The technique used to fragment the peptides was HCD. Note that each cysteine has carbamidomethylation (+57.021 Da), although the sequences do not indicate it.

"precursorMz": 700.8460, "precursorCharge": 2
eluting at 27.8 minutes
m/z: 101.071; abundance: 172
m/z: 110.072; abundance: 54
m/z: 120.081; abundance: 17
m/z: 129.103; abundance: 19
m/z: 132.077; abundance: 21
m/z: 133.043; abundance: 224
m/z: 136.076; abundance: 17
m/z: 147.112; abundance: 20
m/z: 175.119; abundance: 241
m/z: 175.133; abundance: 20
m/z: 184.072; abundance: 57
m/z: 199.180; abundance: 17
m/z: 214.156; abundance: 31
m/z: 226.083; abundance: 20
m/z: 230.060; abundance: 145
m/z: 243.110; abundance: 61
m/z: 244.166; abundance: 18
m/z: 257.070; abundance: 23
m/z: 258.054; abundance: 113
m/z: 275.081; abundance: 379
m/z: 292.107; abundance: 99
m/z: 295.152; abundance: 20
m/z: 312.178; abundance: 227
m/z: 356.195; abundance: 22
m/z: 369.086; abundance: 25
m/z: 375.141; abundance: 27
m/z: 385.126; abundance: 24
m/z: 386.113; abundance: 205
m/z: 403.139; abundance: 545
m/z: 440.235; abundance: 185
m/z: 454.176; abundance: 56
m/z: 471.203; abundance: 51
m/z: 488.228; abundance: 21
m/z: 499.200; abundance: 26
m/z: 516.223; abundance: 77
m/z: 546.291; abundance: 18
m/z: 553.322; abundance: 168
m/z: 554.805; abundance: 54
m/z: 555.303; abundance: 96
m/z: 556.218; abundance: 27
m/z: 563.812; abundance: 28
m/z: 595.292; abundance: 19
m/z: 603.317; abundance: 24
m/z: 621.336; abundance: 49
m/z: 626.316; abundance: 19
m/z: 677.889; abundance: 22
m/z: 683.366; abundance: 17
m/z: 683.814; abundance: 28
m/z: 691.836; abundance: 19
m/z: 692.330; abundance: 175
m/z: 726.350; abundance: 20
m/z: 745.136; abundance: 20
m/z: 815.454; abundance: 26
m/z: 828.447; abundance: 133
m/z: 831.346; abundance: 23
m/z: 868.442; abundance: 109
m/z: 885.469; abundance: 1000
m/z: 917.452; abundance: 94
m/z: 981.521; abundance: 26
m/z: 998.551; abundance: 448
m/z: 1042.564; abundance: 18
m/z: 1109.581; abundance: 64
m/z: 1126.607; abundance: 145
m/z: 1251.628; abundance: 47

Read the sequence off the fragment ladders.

Precursor m/z = 700.8460, charge = 2+, neutral mass = 1399.677 Da.

y ions read from the C-terminal end; the starting point is water plus a proton (19.018):
y1 175.119: +156.101 = R
y2 312.178: +137.059 = H
y3 440.235: +128.057 = Q
y4 553.322: +113.087 = L/I
y6 828.447: +275.125 = perhaps F + Q, or K + M(+15.99) (order unknown)
y7 885.469: +57.022 = G
y8 998.551: +113.082 = L/I
y9 1126.607: +128.056 = Q
What is left from the last y ion to MH+: 274.08 = perhaps C(+57.02) + N (order unknown)

The b-ion series, read from the N-terminus, with a start of 1.007 (one proton):
b2 275.081: +274.074 = perhaps C(+57.02) + N (order unknown)
b3 403.139: +128.058 = Q
b4 516.223: +113.084 = L/I

Combined: <gap 274.074>QLG<gap 275.125>LQHR. These steps give only the mass of each gap. Read L as L or I.

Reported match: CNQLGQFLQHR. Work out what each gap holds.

274.074: C[+57.0215]N, 274.074 by calculation
275.125: QF, 275.127 by calculation
The peptide's calculated mass is 1399.678 Da.

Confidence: 0.99
Ions assigned: 101.071 = imm. Q, 110.072 = imm. H, 120.081 = imm. F, 133.043 = a(1), 175.119 = y(1), 243.110 = internal NQ, 257.070 = b(2)-H2O, 258.054 = b(2)-NH3, 275.081 = b(2), 295.152 = y(2)-NH3, 312.178 = y(2), 356.195 = internal NQL, 375.141 = a(3), 385.126 = b(3)-H2O, 386.113 = b(3)-NH3, 403.139 = b(3), 440.235 = y(3), 488.228 = a(4), 499.200 = b(4)-NH3, 516.223 = b(4), 553.322 = y(4), 556.218 = b(5)-NH3, 563.812 = y(9)²⁺, 683.366 = y(5)-NH3, 691.836 = prec-H2O²⁺, 692.330 = prec-NH3²⁺, 828.447 = y(6), 831.346 = b(7)-NH3, 868.442 = y(7)-NH3, 885.469 = y(7), 981.521 = y(8)-NH3, 998.551 = y(8), 1109.581 = y(9)-NH3, 1126.607 = y(9)